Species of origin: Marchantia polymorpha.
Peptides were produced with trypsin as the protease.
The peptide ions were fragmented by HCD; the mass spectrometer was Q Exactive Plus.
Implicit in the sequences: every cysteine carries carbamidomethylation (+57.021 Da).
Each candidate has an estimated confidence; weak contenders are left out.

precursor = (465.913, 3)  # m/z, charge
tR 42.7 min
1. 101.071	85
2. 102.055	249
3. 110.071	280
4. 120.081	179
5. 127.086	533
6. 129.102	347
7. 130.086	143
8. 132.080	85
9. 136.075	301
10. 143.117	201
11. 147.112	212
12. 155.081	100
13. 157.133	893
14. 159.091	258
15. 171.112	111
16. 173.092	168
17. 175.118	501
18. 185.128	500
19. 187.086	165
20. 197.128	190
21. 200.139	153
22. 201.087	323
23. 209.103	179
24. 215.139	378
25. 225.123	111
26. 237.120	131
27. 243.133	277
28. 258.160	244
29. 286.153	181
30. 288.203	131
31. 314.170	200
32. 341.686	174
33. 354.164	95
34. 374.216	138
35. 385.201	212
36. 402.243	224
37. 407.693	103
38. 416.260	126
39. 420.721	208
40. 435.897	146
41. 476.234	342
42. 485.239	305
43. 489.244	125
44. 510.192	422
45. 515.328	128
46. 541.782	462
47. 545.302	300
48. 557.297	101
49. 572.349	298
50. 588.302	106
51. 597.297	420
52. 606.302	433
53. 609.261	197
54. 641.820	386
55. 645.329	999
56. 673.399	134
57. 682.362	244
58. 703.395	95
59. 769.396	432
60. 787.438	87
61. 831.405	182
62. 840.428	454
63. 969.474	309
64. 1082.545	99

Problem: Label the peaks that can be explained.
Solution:
175.118	y1+ +R
288.203	y2+ +L
416.260	y3+ +Q
545.302	y4+ +E
682.362	y5+ +H
341.686	y5++
769.396	y6+ +S
385.201	y6++
840.428	y7+ +A
420.721	y7++
969.474	y8+ +E
485.239	y8++
1082.545	y9+ +L
541.782	y9++
606.302	y10++ +E
641.820	y11++ +A
185.128	b2+ +LA
314.170	b3+ +E
476.234	y8-H2O++
597.297	y10-H2O++
157.133	a2+
173.092	internal-AE-CO
201.087	internal-AE
215.139	internal-EL-CO
225.123	internal-EL-H2O
243.133	internal-EL
101.071	imm Q
102.055	imm E
110.071	imm H

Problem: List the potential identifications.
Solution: LAELEASHEQLR
Assignment confidence: 99%
Likely co-fragmented peptide: VWGVDAQR/2 at m/z 465.74, with b2+ 286.153, y3+ 374.216, y4+ 489.244, y6+ 645.329, y7+ 831.405